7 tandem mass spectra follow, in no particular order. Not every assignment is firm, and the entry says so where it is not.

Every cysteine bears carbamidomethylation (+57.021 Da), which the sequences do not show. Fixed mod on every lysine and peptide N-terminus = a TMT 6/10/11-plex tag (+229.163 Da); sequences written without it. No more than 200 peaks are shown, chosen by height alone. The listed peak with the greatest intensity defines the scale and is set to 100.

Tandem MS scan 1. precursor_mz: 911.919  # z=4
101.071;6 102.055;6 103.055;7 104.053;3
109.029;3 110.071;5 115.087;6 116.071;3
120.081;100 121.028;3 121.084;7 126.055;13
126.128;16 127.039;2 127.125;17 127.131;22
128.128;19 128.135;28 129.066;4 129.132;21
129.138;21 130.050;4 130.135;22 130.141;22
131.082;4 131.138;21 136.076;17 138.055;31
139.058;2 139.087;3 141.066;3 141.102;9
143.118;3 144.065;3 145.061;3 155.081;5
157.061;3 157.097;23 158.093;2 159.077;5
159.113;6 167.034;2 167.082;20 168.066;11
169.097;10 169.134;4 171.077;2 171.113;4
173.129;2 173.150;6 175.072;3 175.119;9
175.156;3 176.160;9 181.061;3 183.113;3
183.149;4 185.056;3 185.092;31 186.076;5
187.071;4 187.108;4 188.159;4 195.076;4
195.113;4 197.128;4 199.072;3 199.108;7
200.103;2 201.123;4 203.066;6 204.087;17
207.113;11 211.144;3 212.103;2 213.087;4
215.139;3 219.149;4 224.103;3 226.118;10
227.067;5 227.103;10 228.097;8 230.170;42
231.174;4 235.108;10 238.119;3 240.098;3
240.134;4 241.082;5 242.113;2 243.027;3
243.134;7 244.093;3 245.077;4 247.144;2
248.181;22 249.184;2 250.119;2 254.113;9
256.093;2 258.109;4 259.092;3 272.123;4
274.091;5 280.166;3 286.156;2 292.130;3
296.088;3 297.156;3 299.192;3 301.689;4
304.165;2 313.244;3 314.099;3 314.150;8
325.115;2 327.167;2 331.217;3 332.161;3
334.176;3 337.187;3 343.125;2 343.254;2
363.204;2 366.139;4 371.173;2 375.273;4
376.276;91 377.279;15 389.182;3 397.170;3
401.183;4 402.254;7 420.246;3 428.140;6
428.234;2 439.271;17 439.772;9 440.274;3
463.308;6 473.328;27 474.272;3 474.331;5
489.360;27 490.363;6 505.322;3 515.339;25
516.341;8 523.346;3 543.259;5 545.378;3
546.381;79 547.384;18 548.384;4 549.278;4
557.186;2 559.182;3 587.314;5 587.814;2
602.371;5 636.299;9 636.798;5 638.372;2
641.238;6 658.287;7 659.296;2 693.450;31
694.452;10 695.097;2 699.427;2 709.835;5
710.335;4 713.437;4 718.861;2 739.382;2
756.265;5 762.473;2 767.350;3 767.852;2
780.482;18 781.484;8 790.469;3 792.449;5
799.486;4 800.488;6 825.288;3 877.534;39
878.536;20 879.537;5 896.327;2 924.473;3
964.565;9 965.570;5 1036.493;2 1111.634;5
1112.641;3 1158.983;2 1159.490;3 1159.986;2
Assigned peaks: none made
Peptide: no confident match

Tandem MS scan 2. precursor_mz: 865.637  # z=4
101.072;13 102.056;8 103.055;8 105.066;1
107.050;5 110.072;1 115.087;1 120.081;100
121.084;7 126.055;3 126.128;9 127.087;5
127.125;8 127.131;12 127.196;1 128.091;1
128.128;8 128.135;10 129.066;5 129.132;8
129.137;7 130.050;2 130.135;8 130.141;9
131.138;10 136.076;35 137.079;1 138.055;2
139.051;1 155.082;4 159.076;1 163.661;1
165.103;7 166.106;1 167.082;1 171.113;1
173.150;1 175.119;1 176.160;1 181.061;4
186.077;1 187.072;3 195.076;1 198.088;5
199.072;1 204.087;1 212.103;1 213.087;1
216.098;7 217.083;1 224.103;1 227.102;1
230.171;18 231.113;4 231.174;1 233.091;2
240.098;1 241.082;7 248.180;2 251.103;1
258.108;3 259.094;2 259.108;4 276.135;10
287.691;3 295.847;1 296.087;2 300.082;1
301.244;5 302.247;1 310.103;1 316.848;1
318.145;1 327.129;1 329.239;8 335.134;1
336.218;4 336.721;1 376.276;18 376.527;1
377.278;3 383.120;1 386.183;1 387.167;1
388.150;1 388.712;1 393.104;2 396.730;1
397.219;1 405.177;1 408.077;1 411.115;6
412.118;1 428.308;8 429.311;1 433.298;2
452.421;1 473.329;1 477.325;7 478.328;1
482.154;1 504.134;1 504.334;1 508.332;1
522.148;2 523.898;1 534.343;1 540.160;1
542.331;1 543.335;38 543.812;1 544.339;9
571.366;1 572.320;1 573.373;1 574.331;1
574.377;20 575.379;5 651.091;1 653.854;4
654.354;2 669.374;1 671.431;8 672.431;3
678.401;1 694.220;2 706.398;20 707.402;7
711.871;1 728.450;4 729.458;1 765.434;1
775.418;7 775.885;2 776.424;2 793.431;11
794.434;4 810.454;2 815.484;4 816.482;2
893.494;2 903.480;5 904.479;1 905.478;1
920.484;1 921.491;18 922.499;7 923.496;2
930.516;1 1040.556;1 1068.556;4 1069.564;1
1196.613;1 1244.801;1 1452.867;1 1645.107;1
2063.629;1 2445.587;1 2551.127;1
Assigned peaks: none made
Peptide: unknown

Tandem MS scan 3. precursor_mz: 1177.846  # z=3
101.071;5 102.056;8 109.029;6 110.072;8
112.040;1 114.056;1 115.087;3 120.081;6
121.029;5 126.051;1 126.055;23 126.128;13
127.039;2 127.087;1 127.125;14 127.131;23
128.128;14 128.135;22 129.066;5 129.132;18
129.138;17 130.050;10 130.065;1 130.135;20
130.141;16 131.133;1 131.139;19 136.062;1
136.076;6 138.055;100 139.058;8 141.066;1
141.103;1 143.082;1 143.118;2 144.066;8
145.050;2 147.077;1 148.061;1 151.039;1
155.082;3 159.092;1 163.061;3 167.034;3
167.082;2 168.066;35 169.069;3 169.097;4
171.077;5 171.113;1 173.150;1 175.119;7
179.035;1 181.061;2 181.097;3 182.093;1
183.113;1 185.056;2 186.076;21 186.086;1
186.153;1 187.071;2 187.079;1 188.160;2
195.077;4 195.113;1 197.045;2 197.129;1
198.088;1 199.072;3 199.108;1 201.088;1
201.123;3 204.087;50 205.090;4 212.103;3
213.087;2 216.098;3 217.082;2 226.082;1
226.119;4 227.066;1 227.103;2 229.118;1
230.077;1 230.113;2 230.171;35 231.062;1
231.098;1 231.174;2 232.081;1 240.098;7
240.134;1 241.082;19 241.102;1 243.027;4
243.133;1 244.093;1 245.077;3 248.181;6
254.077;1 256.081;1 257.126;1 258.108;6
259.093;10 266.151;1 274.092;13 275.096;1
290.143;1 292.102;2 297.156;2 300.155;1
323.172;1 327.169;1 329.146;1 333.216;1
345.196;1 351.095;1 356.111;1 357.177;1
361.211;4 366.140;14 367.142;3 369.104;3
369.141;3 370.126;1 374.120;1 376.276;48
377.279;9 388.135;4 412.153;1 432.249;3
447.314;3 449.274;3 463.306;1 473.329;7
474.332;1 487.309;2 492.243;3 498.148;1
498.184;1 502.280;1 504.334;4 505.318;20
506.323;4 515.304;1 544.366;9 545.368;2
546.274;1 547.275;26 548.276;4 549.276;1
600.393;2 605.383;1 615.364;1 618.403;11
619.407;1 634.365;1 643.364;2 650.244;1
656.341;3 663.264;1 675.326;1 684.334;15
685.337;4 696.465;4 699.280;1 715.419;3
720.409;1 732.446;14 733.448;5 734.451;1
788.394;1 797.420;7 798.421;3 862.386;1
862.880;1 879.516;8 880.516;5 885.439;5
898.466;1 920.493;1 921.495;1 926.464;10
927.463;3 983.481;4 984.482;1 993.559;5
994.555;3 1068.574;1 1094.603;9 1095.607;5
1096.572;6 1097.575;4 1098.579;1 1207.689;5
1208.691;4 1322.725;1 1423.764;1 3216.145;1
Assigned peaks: none made
Peptide: not identified

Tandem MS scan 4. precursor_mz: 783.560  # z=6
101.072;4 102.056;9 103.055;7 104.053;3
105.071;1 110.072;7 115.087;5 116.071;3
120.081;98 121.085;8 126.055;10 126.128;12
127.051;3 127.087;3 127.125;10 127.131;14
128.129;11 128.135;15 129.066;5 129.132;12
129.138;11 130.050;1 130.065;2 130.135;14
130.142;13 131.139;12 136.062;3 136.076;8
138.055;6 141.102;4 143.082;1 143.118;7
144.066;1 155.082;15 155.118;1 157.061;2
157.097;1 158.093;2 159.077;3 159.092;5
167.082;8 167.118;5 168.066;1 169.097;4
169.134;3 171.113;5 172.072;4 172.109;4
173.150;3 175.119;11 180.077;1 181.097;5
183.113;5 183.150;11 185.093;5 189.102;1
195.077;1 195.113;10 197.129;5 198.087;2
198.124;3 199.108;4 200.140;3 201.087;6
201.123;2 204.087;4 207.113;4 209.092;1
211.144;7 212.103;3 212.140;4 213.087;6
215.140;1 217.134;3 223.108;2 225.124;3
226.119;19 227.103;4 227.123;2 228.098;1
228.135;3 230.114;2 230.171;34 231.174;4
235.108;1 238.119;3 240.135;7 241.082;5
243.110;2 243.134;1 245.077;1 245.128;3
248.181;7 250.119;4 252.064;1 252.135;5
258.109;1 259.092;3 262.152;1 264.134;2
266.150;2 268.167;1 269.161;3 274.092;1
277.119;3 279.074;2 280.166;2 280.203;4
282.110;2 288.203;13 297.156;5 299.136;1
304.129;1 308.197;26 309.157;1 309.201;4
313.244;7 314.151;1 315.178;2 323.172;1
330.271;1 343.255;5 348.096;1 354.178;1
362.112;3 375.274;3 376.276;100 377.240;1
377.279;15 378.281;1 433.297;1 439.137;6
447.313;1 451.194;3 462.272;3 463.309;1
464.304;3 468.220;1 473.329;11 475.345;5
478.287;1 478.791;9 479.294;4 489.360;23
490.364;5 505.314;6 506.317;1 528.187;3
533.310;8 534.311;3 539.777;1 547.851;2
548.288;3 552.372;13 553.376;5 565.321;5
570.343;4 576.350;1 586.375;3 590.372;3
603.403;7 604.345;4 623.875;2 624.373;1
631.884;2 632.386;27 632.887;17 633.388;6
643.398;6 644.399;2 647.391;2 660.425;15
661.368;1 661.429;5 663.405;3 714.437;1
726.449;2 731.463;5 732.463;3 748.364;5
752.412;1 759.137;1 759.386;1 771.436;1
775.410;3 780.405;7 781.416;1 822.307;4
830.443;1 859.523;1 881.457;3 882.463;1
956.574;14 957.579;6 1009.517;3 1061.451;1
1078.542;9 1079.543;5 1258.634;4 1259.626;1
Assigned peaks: none made
Peptide: not identified

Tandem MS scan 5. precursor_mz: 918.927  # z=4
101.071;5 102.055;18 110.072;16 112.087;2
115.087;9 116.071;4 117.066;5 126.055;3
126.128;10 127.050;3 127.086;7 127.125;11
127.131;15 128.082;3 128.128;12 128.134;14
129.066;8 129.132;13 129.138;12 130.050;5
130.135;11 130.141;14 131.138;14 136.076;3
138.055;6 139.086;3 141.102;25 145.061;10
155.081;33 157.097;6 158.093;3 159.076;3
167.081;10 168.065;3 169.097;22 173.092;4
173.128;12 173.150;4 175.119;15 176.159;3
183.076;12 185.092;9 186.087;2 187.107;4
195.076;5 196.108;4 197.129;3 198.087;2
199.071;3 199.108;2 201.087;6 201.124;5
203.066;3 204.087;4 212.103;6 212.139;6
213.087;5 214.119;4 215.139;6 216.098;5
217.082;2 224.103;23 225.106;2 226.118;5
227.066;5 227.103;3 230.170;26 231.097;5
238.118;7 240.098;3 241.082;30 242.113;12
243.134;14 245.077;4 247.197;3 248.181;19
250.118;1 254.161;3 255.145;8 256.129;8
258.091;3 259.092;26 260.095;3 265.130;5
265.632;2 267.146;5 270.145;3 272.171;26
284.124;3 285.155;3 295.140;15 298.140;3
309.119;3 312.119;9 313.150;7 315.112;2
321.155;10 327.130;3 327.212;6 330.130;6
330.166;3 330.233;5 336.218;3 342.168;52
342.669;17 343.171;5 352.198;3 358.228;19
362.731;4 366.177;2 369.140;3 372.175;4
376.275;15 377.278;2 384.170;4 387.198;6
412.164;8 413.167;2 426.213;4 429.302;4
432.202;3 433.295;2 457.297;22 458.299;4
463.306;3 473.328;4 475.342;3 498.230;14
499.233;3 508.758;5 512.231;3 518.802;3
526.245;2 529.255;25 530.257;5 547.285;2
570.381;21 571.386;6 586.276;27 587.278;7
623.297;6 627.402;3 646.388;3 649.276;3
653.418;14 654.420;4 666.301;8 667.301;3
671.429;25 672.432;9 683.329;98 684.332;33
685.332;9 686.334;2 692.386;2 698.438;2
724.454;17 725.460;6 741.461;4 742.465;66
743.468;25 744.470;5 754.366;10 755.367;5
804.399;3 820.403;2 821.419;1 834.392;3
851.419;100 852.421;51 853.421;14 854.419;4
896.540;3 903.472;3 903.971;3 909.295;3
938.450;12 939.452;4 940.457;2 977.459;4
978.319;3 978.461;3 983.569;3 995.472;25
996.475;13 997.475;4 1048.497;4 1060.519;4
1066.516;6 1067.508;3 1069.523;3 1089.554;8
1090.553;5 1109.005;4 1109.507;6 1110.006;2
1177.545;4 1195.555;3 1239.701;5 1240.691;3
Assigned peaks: none made
Peptide: unassigned

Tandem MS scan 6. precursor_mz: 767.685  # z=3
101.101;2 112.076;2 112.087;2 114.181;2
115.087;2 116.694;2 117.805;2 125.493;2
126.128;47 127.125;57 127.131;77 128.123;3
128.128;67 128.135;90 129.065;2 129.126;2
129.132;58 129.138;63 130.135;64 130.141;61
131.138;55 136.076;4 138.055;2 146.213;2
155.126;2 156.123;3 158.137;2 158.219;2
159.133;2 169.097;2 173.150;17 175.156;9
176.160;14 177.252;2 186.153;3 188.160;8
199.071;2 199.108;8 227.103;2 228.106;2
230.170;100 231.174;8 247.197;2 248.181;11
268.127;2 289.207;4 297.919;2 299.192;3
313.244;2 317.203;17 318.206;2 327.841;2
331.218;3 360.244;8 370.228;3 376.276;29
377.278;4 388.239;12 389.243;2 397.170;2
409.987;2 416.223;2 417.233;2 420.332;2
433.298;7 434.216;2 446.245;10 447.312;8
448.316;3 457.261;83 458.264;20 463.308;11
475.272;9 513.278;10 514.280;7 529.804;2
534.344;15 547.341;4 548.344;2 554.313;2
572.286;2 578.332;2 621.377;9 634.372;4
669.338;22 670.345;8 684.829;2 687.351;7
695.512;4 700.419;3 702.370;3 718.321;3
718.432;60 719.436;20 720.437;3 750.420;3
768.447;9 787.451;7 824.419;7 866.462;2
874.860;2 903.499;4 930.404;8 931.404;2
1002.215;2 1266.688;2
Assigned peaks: none made
Peptide: none found

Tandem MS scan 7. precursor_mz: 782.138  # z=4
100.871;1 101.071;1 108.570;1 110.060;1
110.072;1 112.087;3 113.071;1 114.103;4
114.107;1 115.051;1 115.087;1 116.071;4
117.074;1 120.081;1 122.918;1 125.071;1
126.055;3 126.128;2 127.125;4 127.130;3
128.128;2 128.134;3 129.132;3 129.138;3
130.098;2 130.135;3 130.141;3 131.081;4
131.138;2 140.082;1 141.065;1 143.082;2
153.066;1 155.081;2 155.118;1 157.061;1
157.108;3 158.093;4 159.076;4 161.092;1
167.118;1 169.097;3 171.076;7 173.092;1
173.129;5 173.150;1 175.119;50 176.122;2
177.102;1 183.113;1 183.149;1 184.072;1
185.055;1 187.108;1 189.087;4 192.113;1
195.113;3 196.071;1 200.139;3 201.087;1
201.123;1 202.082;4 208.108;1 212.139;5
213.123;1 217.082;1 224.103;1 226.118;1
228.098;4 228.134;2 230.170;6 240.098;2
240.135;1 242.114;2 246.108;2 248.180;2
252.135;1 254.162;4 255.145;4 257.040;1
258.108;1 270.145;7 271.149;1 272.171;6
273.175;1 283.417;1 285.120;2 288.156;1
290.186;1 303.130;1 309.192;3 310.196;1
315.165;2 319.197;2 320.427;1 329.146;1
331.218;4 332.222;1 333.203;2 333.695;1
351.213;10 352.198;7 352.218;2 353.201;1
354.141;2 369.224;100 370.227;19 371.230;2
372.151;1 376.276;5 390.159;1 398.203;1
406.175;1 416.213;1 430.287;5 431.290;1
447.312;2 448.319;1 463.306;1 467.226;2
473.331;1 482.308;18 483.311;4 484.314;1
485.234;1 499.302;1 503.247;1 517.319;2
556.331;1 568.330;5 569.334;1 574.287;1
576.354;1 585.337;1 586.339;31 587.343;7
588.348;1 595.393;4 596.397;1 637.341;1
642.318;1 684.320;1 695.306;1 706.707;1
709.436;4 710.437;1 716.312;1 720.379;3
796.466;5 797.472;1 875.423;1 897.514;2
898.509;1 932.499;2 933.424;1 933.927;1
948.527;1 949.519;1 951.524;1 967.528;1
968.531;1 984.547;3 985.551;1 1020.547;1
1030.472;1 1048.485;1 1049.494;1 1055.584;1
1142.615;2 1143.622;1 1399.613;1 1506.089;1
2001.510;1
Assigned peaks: none made
Peptide: none found

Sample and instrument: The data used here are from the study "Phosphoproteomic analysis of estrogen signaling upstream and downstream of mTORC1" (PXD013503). This sample is of Homo sapiens origin. The instrument in this experiment was Q Exactive.